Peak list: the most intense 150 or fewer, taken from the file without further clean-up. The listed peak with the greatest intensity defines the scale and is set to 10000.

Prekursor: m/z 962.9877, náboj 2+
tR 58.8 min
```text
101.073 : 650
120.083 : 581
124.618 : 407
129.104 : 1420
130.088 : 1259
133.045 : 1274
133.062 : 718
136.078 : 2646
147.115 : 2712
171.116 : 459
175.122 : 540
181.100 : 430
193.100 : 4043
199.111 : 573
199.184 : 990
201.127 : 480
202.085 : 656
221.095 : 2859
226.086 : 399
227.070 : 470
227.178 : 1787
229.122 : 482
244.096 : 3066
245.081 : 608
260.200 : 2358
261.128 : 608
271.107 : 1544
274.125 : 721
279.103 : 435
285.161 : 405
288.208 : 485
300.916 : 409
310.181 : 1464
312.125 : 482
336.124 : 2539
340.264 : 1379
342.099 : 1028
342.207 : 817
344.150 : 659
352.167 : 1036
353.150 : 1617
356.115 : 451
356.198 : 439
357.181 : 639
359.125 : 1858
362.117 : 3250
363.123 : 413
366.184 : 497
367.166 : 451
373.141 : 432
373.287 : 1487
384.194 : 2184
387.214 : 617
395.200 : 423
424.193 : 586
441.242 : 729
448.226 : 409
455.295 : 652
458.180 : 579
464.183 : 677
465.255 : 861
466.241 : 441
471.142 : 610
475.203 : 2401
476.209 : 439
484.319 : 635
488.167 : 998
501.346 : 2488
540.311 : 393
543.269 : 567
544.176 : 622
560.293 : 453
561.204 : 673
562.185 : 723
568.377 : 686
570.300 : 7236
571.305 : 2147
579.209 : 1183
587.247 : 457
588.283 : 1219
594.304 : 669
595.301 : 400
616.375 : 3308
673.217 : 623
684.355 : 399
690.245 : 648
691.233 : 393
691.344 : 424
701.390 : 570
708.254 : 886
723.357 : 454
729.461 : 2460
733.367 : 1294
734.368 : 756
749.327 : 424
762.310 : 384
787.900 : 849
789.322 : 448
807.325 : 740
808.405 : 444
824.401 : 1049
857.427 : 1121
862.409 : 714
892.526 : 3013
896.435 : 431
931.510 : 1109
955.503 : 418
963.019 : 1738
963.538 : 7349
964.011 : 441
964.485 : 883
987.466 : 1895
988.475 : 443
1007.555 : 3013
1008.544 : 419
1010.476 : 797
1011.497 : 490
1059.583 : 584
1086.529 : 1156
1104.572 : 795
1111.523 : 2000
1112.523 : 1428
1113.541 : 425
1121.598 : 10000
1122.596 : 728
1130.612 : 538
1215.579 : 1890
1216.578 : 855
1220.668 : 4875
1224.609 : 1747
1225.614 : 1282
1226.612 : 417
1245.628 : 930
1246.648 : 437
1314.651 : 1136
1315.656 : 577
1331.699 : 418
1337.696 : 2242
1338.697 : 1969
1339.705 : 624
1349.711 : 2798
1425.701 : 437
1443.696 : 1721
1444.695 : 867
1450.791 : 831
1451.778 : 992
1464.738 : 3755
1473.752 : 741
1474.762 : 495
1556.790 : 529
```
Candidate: SNC[Carbamidomethyl]LILLTNYYPYYK (prob. 0.90)
Calculated monoisotopic mass: 1923.9441 Da
Backbone bonds with an ion: 12 of 14
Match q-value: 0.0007
Protein: Glycosyl transferase family 1 (CKN69_01955, A0A2R7ZYX0)
Protein positions: 2-16
Precursor neutral mass: 1923.961 Da
Residues the ladder does not order: S1-N2, P12-Y13
Labelled peaks:
m/z 129.104: y1-H2O
m/z 130.088: y1-NH3
m/z 133.045: immonium C(cam)
m/z 136.078: immonium Y
m/z 147.115: y1
m/z 202.085: b2
m/z 310.181: y2
m/z 340.264: internal LIL
m/z 362.117: b3
m/z 363.123: b3 isotope
m/z 387.214: internal C[Carbamidomethyl]LI
m/z 424.193: internal YYP
m/z 458.180: b4-NH3
m/z 475.203: b4
m/z 476.209: b4 isotope
m/z 560.293: a5
m/z 570.300: y4
m/z 571.305: y4 isotope
m/z 588.283: b5
m/z 733.367: y5
m/z 734.368: y5 isotope
m/z 896.435: y6
m/z 1010.476: y7
m/z 1111.523: y8
m/z 1112.523: y8 isotope
m/z 1224.609: y9
m/z 1225.614: y9 isotope
m/z 1226.612: y9 2nd isotope
m/z 1337.696: y10
m/z 1338.697: y10 isotope
m/z 1339.705: y10 2nd isotope
m/z 1450.791: y11

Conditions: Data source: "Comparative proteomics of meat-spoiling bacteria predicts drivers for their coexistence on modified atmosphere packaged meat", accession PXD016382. The sample: material: bacterial cells; medium: meat simulation medium; time: exponential growth phase. Proteins were cut into peptides with trypsin. The mass spectrometer used was Q Exactive HF-X, with HCD as the fragmentation method.